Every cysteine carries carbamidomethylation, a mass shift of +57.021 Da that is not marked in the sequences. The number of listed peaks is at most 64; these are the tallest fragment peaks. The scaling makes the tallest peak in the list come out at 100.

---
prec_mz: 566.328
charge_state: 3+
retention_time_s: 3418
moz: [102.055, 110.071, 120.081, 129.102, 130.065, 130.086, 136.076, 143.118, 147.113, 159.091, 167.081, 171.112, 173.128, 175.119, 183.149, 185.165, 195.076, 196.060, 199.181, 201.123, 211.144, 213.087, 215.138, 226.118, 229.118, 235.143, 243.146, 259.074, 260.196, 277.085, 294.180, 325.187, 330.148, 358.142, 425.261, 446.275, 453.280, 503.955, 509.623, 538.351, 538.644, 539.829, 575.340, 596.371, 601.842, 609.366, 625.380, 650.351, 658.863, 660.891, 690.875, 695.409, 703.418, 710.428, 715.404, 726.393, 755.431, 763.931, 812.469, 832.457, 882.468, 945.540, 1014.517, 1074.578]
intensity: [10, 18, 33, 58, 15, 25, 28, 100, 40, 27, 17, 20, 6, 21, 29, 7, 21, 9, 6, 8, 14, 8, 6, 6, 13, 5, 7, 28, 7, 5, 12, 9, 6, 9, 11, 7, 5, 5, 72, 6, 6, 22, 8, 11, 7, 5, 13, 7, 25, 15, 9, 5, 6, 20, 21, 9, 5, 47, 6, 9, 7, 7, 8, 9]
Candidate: GLPLNKEIEKEWLK
Assignment confidence: 0.99
Formula: C79H129N19O22
Share of listed intensity explained: 51%
Bonds covered: 11 of 13
Protein match: Coiled-coil domain-containing protein 146 (CCDC146, Q8IYE0)
Residues: 858-871
Organism: Homo sapiens
Matched peaks: a2 (143.118); y12+++ (509.623); y1-H2O (129.102); y12++ (763.931); y1 (147.113); imm(W) (159.091); y10++ (658.863); y1-NH3 (130.086); y11++ (715.404); b2 (171.112); imm(E) (102.055); y8 (1074.578); int PLN (325.187); y6 (832.457); y3 (446.275); y7 (945.540); y9++ (601.842); y2 (260.196); y10-NH3++ (650.351); y5 (703.418); int PLNK (453.280); int PLNKEI (695.409)

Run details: Source organism: Homo sapiens. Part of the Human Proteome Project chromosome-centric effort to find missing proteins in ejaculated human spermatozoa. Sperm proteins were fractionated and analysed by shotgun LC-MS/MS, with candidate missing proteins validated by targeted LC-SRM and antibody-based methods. Conditions of this sample: material: ejaculated spermatozoa. Protease used: trypsin. Fragmentation type: HCD.